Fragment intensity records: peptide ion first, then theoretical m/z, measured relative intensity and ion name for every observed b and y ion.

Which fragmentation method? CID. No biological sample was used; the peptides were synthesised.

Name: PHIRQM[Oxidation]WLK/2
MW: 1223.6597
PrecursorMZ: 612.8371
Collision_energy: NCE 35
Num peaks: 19
235.119 21 b2
260.197 6 y2
348.203 3 b3
390.203 7 b6(2+)
446.276 10 y3
483.242 42 b7(2+)
495.781 3 y7(2+)
504.304 8 b4
539.784 100 b8(2+)
564.311 24 y8(2+)
593.312 7 y4
632.363 5 b5
721.370 4 y5
779.398 12 b6
877.471 10 y6
965.477 14 b7
990.555 13 y7
1078.562 22 b8
1127.614 2 y8

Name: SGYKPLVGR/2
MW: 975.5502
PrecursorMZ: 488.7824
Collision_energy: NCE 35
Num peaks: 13
175.119 2 y1
232.140 2 y2
308.124 3 b3
331.209 2 y3
335.224 7 y6(2+)
416.756 3 y7(2+)
436.219 1 b4
444.293 3 y4
445.266 5 y8(2+)
541.346 100 y5
669.441 8 y6
745.424 2 b7
802.446 2 b8

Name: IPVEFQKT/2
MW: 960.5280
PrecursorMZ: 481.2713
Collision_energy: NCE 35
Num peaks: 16
211.144 5 b2
248.160 2 y2
262.147 7 y4(2+)
310.213 2 b3
326.669 3 y5(2+)
376.219 4 y3
421.742 8 b7(2+)
424.729 100 y7(2+)
439.255 4 b4
523.287 6 y4
586.324 4 b5
652.330 10 y5
714.382 13 b6
751.398 15 y6
842.477 8 b7
848.451 16 y7

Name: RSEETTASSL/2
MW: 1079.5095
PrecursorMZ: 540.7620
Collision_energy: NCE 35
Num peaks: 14
219.134 48 y2
306.166 42 y3
377.203 12 y4
388.183 21 b7(2+)
431.699 21 b8(2+)
475.215 48 b9(2+)
478.251 21 y5
502.226 15 b4
579.298 15 y6
603.273 18 b5
704.321 36 b6
775.358 88 b7
862.390 100 b8
949.422 36 b9

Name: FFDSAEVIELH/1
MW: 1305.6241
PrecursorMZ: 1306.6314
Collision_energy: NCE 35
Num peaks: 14
398.203 4 y3
410.171 8 b3
511.287 13 y4
610.356 9 y5
697.283 22 b6
739.398 5 y6
796.351 51 b7
810.436 13 y7
897.468 41 y8
909.435 35 b8
1012.495 5 y9
1038.478 100 b9
1151.562 75 b10
1159.563 3 y10